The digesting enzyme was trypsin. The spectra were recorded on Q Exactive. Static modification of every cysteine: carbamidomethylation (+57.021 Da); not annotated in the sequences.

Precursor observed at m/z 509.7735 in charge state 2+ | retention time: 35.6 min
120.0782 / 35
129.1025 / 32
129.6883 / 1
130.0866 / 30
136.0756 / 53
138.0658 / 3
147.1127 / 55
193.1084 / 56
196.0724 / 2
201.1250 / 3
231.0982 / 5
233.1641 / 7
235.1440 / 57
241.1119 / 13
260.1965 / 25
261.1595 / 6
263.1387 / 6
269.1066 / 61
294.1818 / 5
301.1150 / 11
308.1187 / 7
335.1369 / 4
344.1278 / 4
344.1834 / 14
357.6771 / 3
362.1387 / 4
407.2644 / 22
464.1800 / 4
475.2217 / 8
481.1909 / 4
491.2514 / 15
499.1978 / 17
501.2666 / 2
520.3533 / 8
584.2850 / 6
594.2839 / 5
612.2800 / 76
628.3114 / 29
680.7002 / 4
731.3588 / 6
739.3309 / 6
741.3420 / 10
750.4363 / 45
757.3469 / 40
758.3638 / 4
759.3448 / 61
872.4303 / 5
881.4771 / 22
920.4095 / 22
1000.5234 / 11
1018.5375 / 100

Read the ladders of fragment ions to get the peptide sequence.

The precursor, m/z 509.7735 with charge state 2+, has neutral mass 1017.532 Da.

y-ion ladder, read starting at the C-terminus, from H2O plus a proton (19.018):
y1 147.1127: +128.0949 = K
y2 260.1965: +113.0838 = L/I
y3 407.2644: +147.0679 = F
y4 520.3533: +113.0889 = L/I
y6 750.4363: +230.0830 = possibly E + T
y7 881.4771: +131.0408 = M
MH+ - last y ion: 137.06 = H

b ladder from the N-terminus, baseline proton = 1.007:
b2 269.1066: +268.0993 = possibly H + M
b4 499.1978: +230.0912 = possibly E + T, or M + V
b5 612.2800: +113.0822 = L/I
b6 759.3448: +147.0648 = F
b7 872.4303: +113.0855 = L/I
The whole peptide (MH+ - H2O) lies 128.10 above the last b ion, matching K

What the steps support is HM<gap 230.0912>LFLK; they leave the rest open. L stands for leucine or isoleucine, which have the same mass.

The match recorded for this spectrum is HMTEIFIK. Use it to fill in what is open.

230.0912 Da is TE, whose residues add up to 230.090.
The whole peptide comes to 1017.532 Da, against 1017.532 measured.

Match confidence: near certain, 99%
Assignments:
- 1018.5375: parent
- 612.2800: b5
- 759.3448: b6
- 269.1066: b2
- 147.1127: y1
- 750.4363: y6
- 120.0782: imm. F
- 129.1025: y1-H2O
- 130.0866: y1-NH3
- 260.1965: y2
- 407.2644: y3
- 881.4771: y7
- 499.1978: b4
- 491.2514: internal-TEIF
- 344.1834: internal-TEI
- 241.1119: a2
- 741.3420: b6-H2O
- 520.3533: y4
- 475.2217: internal-MTEI
- 233.1641: internal-IF-CO
- 261.1595: internal-IF
- 584.2850: a5
- 872.4303: b7
- 231.0982: internal-TE
- 481.1909: b4-H2O
- 344.1278: internal-MTE-H2O
- 362.1387: internal-MTE